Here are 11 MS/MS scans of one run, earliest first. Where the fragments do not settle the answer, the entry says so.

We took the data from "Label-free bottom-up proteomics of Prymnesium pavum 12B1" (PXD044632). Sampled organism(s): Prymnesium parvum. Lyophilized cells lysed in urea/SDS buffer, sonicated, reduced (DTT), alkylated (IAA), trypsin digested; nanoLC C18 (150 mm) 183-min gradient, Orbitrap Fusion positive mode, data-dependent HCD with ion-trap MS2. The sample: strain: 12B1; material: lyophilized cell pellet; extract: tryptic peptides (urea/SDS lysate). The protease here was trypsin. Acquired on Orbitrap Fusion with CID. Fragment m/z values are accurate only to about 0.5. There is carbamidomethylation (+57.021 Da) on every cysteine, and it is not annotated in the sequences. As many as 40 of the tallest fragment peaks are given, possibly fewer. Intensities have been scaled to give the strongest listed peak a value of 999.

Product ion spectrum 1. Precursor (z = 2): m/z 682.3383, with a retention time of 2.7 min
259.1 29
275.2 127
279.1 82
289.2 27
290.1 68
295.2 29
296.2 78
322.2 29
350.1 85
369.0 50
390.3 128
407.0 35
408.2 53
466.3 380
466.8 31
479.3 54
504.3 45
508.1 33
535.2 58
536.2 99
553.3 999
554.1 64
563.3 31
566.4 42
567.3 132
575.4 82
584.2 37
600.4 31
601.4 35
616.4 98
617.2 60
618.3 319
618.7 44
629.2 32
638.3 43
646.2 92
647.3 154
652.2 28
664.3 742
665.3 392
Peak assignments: no assignments
Candidate sequences: no confident match

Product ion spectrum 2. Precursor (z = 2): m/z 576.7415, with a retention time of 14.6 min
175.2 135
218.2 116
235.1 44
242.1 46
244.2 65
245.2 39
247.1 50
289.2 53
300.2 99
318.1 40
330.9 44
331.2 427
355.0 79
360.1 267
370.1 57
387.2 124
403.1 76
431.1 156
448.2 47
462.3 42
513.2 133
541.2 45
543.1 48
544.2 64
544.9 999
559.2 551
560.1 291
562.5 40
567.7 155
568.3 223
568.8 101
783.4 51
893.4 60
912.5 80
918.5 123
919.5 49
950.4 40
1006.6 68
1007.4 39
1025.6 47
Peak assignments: 218.2 b2-NH3, 235.1 b2, 403.1 b3-H2O, 431.1 y4-NH3, 448.2 y4, 567.7 parent-H2O(2+), 918.5 y7, 919.5 y7 iso1, 1006.6 b8, 1007.4 b8 iso1
Candidate sequences: {"SM[Oxidation]WM[Oxidation]HEATK": 0.50}

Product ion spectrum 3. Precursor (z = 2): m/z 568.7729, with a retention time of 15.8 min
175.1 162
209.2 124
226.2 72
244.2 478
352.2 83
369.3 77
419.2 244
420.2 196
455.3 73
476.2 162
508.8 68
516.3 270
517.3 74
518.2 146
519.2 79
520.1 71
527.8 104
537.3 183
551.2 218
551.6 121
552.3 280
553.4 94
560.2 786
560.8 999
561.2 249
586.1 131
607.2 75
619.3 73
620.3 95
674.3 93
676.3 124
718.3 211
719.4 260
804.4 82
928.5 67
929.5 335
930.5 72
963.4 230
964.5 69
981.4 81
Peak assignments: no assignments
Candidate sequences: no confident match

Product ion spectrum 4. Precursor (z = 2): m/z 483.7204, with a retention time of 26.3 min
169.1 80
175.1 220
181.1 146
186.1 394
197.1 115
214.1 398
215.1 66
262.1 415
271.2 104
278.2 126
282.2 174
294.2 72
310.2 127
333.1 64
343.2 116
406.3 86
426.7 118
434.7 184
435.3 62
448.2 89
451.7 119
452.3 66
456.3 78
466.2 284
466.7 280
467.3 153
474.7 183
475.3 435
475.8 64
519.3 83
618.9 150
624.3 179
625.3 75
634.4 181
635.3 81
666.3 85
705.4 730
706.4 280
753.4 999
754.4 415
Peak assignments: 262.1 b2, 278.2 y2, 333.1 b3, 406.3 y3, 426.7 y7(2+), 448.2 b4, 474.7 parent-H2O(2+), 519.3 y4, 634.4 y5, 635.3 y5 iso1, 705.4 y6, 706.4 y6 iso1
Candidate sequences: {"NM[Oxidation]ADLQMK": 0.99}
PTMs: oxidation on M2
Calculated monoisotopic mass: 965.4310 Da
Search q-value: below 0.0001
Source protein: Uncharacterized protein (AB1Y20_002454, A0AB34JB50)
Order taken from the database: M7-K8

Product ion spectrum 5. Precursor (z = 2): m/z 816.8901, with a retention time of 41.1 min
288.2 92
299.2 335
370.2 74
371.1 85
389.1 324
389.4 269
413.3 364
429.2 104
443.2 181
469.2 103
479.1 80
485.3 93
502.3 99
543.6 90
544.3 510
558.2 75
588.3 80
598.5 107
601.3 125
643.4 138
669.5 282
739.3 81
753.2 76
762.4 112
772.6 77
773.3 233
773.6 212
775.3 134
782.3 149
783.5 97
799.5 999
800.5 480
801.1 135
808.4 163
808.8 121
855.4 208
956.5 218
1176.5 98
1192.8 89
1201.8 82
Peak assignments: no assignments
Candidate sequences: unassigned

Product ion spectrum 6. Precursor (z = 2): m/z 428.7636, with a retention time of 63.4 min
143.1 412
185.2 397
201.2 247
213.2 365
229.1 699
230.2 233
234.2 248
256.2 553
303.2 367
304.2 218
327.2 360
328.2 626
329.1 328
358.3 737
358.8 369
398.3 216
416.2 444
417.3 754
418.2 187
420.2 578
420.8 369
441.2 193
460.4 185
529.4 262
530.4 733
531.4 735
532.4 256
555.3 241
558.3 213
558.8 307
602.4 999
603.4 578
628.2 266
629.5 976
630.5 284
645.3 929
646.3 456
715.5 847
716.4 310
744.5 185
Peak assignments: 201.2 a2, 229.1 b2, 303.2 y2, 328.2 b3, 398.3 y3-H2O, 416.2 y3, 441.2 b4, 529.4 y4, 628.2 y5
Candidate sequences: {"LDVLLQR": 0.65}

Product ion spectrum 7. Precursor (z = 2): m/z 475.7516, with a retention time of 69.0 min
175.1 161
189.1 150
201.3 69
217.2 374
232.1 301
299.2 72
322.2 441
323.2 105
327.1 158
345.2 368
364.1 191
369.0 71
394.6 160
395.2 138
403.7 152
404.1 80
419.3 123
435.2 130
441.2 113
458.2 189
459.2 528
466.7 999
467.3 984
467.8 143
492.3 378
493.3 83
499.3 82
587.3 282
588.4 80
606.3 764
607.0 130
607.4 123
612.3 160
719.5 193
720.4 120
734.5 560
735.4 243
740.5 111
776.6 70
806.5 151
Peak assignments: 175.1 y1, 232.1 b3, 322.2 y2, 327.1 b4-H2O, 345.2 b4, 403.7 y7(2+), 435.2 y3, 441.2 b5-H2O, 459.2 b5, 466.7 parent-H2O(2+), 492.3 y4, 493.3 y4 iso1, 499.3 b6-NH3, 606.3 y5, 612.3 b7-NH3, 719.5 y6, 806.5 y7
Candidate sequences: {"SGSLNGLFR": 0.90}
PTMs: none
Calculated monoisotopic mass: 949.4981 Da
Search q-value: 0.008
Source protein: threonine--tRNA ligase (AB1Y20_015389, A0AB34K016)
Order taken from the database: S1-G2

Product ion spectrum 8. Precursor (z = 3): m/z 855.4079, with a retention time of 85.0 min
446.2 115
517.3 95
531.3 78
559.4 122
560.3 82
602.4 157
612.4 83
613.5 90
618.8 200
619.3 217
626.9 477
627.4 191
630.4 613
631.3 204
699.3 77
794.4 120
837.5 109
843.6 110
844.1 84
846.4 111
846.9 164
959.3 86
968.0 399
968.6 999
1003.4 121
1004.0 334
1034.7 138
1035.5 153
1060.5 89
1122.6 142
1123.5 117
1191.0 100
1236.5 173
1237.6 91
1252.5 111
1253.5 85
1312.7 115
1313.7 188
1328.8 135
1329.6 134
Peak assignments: 446.2 b5, 559.4 b6, 602.4 a7, 612.4 b7-H2O, 618.8 y11(2+), 630.4 b7, 631.3 b7 iso1, 699.3 a8, 794.4 y23(3+), 968.0 y18(2+), 1003.4 y19(2+), 1060.5 y20(2+), 1122.6 y10-NH3, 1123.5 y10-NH3 iso1, 1191.0 y23(2+), 1236.5 y11, 1237.6 y11 iso1, 1328.8 b14, 1329.6 b14 iso1
Candidate sequences: {"AIFGGLAPGKPM[Oxidation]ATPPSNYEGGEMR": 0.45, "AIFGGLAPGKPMATPPSNYEGGEM[Oxidation]R": 0.10}

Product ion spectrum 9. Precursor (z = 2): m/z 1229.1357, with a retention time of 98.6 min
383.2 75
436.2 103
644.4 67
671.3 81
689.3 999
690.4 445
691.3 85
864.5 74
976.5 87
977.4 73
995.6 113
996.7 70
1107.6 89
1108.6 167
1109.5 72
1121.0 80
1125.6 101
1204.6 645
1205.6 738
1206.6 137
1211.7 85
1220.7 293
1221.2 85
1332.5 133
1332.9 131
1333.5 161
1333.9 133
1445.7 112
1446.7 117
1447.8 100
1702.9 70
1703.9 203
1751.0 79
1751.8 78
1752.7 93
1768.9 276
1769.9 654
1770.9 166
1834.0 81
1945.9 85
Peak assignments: 383.2 b4-NH3, 436.2 y3, 671.3 y6-H2O, 689.3 y6, 690.4 y6 iso1, 995.6 b10-NH3, 996.7 b10-NH3 iso1, 1107.6 y10 or b11-H2O, 1108.6 b11-NH3, 1109.5 b11-NH3 iso1, 1125.6 b11, 1204.6 y11, 1332.5 y12, 1445.7 y13, 1446.7 y13 iso1, 1702.9 y16, 1751.0 b17-H2O, 1768.9 b17
Candidate sequences: {"ENGVLLEGSLLKPSMTVPGVECK": 0.90}
PTMs: only the fixed ones
Calculated monoisotopic mass: 2456.2655 Da
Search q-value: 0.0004
Source protein: Fructose-bisphosphate aldolase (AB1Y20_009812, A0AB34K5M0)
Order taken from the database: E1-E7, G8-L10, P13-V17, P18-V20, E21-K23

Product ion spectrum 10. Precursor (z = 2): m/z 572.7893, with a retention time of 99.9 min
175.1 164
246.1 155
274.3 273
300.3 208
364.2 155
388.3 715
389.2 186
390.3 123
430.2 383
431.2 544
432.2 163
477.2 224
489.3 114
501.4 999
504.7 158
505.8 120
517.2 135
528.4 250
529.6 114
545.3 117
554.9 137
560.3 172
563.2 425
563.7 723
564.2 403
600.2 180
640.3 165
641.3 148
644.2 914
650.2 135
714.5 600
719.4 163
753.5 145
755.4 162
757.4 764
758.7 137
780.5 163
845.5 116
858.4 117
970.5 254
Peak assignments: no assignments
Candidate sequences: unknown

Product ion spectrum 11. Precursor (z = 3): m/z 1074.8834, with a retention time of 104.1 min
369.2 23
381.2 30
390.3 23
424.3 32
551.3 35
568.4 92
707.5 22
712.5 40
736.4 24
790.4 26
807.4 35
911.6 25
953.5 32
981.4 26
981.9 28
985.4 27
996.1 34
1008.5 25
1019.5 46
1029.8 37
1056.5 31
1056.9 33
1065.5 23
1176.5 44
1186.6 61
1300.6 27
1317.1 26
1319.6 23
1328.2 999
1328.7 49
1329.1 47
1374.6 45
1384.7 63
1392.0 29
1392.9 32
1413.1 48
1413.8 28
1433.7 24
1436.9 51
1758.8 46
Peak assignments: 381.2 b4-NH3, 551.3 b6-NH3, 568.4 b6, 736.4 b8, 985.4 y28(3+), 1019.5 y9, 1186.6 y22(2+), 1328.2 y25(2+), 1384.7 y26(2+), 1413.1 y27(2+)
Candidate sequences: {"VVAQGLPADSTPLSAVMTPRPDTMLPTDSVR": 0.90}
PTMs: none
Calculated monoisotopic mass: 3221.6424 Da
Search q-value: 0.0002
Source protein: CBS domain-containing protein (AB1Y20_017020, A0AB34IC73)
Order taken from the database: V1-A3, P7-A8, S10-D22, T23-R31